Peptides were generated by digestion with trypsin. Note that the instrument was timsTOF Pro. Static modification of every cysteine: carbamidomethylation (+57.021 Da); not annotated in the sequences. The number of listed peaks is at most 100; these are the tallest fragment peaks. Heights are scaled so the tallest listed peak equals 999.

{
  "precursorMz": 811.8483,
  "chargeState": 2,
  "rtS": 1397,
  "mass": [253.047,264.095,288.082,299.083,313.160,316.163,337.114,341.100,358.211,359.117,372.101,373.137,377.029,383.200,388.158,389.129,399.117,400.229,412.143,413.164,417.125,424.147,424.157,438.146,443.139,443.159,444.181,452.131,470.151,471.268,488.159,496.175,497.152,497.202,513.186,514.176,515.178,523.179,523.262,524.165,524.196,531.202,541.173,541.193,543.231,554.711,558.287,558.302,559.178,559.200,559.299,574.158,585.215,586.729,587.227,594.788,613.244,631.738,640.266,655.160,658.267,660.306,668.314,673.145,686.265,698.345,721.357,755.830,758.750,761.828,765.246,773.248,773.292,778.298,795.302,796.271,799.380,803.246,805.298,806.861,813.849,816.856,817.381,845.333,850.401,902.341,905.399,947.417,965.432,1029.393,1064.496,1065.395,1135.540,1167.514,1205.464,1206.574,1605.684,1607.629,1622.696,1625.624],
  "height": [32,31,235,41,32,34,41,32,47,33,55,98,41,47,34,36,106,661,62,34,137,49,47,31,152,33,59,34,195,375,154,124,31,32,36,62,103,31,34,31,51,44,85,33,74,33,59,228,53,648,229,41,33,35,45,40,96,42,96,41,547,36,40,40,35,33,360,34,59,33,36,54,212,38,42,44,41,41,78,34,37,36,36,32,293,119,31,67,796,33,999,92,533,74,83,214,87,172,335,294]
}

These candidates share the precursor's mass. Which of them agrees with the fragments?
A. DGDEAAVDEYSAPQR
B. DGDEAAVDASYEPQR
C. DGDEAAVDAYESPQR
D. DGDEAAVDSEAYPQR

The answer is A. The counts of b and y ions that match are 18 for A, 13 for B, 13 for C and 13 for D.

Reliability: firm
Marked peaks: b3 at 288.082, int. GDEA at 373.137, y3-NH3 at 383.200, a4 at 389.129, b4-H2O at 399.117, y3 at 400.229, b4 at 417.125, b5-H2O at 470.151, y4 at 471.268, b5 at 488.159, a6 at 531.202, b6-H2O at 541.193, y5 at 558.302, b6 at 559.200, y11-H2O++ at 594.788, b7-H2O at 640.266, b7 at 658.267, y12++ at 668.314, y6 at 721.357, b8 at 773.292, y7 at 850.401, b9 at 902.341, y8-H2O at 947.417, y8 at 965.432, y9 at 1064.496, b10 at 1065.395, y10 at 1135.540, b12-H2O at 1205.464, y11 at 1206.574, prec at 1622.696